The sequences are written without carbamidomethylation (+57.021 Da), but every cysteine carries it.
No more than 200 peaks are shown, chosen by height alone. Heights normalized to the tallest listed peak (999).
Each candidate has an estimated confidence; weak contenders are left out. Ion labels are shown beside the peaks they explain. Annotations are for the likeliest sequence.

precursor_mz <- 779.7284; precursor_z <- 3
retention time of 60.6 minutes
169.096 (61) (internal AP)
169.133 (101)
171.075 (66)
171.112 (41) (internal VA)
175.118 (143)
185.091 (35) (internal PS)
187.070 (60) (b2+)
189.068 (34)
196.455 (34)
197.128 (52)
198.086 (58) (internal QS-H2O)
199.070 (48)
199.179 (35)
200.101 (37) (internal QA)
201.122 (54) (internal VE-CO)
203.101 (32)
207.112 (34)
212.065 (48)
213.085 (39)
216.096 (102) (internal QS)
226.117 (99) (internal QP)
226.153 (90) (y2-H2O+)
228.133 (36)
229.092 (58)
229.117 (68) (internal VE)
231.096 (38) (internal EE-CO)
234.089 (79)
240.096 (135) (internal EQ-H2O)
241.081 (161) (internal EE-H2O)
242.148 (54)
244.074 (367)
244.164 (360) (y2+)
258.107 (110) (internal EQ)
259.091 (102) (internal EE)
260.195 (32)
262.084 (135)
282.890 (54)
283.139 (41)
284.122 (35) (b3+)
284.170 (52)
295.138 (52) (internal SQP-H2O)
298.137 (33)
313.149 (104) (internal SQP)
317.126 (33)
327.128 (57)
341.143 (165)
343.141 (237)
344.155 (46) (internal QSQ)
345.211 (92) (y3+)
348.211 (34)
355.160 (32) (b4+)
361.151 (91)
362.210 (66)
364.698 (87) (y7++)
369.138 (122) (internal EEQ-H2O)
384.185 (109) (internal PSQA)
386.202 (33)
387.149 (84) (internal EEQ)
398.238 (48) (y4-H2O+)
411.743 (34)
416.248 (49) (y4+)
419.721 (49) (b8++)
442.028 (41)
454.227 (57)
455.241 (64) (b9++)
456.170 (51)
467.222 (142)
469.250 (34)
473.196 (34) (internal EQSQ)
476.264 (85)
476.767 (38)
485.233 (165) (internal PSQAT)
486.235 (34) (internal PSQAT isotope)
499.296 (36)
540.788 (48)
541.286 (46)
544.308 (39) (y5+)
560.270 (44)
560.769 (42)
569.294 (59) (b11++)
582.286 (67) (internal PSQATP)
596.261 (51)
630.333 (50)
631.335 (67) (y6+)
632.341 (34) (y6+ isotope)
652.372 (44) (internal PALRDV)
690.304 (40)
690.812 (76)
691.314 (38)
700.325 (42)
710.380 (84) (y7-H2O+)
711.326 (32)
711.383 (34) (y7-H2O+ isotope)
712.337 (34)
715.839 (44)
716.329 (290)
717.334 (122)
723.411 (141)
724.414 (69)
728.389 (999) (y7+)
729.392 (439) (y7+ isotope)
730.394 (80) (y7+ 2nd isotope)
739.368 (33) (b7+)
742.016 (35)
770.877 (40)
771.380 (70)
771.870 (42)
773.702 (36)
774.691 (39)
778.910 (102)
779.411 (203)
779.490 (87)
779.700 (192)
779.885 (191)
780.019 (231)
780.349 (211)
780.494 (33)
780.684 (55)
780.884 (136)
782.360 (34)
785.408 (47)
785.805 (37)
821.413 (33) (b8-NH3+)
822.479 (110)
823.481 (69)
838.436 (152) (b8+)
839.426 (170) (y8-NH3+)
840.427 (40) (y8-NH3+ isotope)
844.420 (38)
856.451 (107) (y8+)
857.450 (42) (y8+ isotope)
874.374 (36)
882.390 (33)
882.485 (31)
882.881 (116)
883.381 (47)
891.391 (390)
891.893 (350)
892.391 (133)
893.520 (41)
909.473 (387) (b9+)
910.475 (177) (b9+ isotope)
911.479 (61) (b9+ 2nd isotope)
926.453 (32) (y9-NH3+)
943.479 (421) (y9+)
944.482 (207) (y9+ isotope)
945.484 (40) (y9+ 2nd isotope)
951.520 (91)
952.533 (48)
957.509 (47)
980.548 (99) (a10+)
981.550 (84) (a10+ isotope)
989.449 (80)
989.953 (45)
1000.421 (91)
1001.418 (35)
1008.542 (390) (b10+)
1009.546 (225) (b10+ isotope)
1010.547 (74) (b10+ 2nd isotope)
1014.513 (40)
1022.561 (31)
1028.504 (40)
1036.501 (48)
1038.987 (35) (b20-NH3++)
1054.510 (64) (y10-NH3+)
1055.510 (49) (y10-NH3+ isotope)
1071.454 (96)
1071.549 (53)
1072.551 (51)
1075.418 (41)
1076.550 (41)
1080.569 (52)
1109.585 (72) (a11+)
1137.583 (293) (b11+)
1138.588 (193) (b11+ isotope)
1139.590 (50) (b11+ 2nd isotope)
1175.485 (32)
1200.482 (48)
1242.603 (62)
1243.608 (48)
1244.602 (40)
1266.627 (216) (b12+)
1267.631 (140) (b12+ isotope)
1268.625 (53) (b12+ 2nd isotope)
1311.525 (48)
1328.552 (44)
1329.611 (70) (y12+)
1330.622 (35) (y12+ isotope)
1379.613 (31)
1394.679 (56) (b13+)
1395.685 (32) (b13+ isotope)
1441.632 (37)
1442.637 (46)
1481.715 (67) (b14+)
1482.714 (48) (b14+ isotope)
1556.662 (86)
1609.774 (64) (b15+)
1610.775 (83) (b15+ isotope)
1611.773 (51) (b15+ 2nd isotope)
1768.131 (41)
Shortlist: {"DAPALRDVAVEEQSQPSQATPK": "very likely, 95%"}
Mods: none
Calculated monoisotopic mass: 2336.1608 Da
Intensity explained: 51%
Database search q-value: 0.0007
Protein's organism: Sparus aurata
Measured neutral mass: 2336.163 Da

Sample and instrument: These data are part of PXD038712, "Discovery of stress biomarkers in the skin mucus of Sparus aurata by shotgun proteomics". The sample originates from Sparus aurata. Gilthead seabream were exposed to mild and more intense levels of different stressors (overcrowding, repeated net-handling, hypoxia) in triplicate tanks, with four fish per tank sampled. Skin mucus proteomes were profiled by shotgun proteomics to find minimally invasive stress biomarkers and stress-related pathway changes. The enzyme used for digestion was trypsin. The data come from Q Exactive.